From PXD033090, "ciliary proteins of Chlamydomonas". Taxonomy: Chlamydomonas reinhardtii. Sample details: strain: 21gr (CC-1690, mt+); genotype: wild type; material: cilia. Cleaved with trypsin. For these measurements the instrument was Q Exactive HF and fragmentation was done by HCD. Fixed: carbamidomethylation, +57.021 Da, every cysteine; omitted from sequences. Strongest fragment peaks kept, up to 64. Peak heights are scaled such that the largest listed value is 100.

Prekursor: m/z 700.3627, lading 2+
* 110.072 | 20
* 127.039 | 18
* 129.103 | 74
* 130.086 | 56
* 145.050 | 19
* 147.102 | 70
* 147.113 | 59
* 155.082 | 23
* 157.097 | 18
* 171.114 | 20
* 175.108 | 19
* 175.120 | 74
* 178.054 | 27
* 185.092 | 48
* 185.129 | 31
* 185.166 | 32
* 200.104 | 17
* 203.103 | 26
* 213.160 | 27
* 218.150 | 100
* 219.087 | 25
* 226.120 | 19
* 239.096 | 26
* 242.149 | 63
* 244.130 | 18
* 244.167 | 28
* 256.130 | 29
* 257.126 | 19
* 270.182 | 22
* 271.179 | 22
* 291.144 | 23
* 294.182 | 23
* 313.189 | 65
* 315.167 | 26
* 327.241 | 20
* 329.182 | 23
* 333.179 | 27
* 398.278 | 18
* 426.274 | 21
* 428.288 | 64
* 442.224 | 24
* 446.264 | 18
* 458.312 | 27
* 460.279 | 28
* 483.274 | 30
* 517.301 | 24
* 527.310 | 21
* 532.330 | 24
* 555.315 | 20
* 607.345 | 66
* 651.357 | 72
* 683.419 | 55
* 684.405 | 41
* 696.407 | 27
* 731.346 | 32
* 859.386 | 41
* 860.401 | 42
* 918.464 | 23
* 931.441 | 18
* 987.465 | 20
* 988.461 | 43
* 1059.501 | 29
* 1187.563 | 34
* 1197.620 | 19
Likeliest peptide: TTANSTQHLIDAK, high
Calculated monoisotopic mass: 1398.7103 Da
Precursor mass error: +0.4 ppm
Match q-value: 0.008
From protein: AAA+ ATPase domain-containing protein (CHLRE_02g107050v5, A0A2K3E2P7)
Protein positions: 2134-2146
Species: Chlamydomonas reinhardtii
Residues the ladder does not order: A3-Q7, H8-L9
Annotation: imm. H 110.072 | y(1)-H2O 129.103 | y(1)-NH3 130.086 | y(1) 147.113 | a(2) 175.108 | b(2)-H2O 185.092 | b(2) 203.103 | y(2) 218.150 | b(3)-H2O 256.130 | y(3)-H2O 315.167 | y(3) 333.179 | y(4) 446.264 | y(6) 696.407 | y(11) 1197.620